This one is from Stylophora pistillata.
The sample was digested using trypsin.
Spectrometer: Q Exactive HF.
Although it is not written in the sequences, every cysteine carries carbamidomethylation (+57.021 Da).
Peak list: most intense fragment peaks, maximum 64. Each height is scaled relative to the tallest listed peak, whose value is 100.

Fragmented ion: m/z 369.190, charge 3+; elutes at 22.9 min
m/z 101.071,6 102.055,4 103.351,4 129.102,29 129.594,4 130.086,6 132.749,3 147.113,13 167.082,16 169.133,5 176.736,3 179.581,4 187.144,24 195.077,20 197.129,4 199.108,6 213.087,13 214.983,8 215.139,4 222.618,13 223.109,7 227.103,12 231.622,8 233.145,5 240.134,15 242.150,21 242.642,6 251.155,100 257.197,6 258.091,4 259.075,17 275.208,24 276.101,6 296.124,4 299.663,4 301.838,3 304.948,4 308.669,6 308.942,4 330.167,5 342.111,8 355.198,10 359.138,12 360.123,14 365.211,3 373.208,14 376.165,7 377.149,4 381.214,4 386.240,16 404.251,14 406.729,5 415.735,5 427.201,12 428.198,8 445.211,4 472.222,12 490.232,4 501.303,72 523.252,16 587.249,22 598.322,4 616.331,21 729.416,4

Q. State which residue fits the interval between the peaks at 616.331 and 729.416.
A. Taking the difference yields 113.085, in agreement with leucine or isoleucine (L/I), residue mass 113.084.

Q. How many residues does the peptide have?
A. Residue count: 9.

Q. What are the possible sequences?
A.
1. QM[Oxidation]TIDPEKK, very high

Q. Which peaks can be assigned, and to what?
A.
m/z 101.071: a1
m/z 102.055: Imm-E
m/z 129.102: y1-H2O
m/z 129.594: y2-NH3++
m/z 130.086: y1-NH3
m/z 147.113: y1
m/z 187.144: int TI-CO
m/z 197.129: int TI-H2O
m/z 199.108: int PE-CO
m/z 213.087: int DP
m/z 215.139: int TI
m/z 227.103: int PE
m/z 242.150: y4-H2O++
m/z 242.642: y4-NH3++
m/z 251.155: y4++
m/z 257.197: y2-H2O
m/z 258.091: b2-H2O
m/z 259.075: b2-NH3
m/z 275.208: y2
m/z 276.101: b2
m/z 299.663: y5-H2O++
m/z 308.669: y5++
m/z 330.167: int TID
m/z 355.198: int PEK
m/z 359.138: b3-H2O
m/z 360.123: b3-NH3
m/z 365.211: y6++
m/z 377.149: b3
m/z 386.240: y3-H2O
m/z 404.251: y3
m/z 406.729: y7-H2O++
m/z 415.735: y7++
m/z 472.222: b4-H2O
m/z 490.232: b4
m/z 501.303: y4
m/z 587.249: b5-H2O
m/z 598.322: y5-H2O
m/z 616.331: y5
m/z 729.416: y6

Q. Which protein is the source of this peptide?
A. Mammalian ependymin-related protein 1 (EPDR1, A0A2B4S3F7), residues 32 to 40.